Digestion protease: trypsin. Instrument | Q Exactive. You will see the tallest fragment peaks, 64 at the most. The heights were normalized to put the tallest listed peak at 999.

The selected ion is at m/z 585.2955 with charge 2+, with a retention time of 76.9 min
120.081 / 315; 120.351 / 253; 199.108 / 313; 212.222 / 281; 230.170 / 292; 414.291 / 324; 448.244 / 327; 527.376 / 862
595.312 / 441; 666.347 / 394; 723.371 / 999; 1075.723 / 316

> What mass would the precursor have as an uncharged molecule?
Taking the proton mass 1.00728 off the m/z and then multiplying by 2 gives 1168.576 Da.

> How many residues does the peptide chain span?
It has 9 residues.

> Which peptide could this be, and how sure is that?
(+229.16)-SMFAGVPTM (prob. 98%)

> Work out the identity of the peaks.
F immonium 120.081
int PT 199.108
intact tag 230.170
b2 448.244
b3 595.312
b4 666.347
b5 723.371

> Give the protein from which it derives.
Surfeit locus protein 4 (surf4l, Q6DGJ8), residues 140 to 148.

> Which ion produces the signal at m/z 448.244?
m/z 448.244 is assigned as b2, that is, the first 2 residues (SM), charge 1+.

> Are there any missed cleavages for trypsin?
None were missed.

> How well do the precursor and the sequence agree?
Theoretical m/z = 585.2984, thus error = -5.0 ppm.